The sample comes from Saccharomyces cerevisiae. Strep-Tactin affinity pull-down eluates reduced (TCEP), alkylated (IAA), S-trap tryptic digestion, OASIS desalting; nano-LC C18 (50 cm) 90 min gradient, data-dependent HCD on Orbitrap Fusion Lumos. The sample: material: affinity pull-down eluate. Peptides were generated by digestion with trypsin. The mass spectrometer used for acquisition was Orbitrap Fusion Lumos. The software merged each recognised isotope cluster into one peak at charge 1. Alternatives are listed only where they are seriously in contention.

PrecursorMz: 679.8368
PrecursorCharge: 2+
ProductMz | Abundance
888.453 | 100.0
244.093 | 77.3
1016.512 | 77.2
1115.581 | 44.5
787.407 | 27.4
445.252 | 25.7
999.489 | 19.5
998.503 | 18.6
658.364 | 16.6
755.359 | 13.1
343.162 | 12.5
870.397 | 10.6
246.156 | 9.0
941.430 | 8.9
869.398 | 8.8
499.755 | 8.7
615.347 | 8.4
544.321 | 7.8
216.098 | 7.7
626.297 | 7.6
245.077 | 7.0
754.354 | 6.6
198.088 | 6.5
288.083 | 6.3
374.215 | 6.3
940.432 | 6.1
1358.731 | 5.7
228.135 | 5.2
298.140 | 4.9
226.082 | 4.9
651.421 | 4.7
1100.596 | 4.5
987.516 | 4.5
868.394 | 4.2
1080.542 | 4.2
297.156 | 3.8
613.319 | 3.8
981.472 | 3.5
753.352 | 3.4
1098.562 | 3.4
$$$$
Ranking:
  N[Deamidated]QVQTENVAQAR [more likely than not]
  NQ[Deamidated]VQTENVAQAR [less likely]
The fragments leave the site open.
Source protein: Nucleoporin NUP57 (NUP57, P48837) | Neutral mass: 1357.659 Da
Interpreted peaks under the best match: a2 (216.098) | b2-18 (226.082) | int(QV) (228.135) | b2 (244.093) | y2 (246.156) | b3 (343.162) | y3 (374.215) | y4 (445.252) | y9-18^2 (499.755) | y5 (544.321) | y11-18^2 (613.319) | y6 (658.364) | y7 (787.407) | y8 (888.453) | y9-18 (998.503) | y9-17 (999.489) | y9 (1016.512) | y10-17 (1098.562) | y10 (1115.581)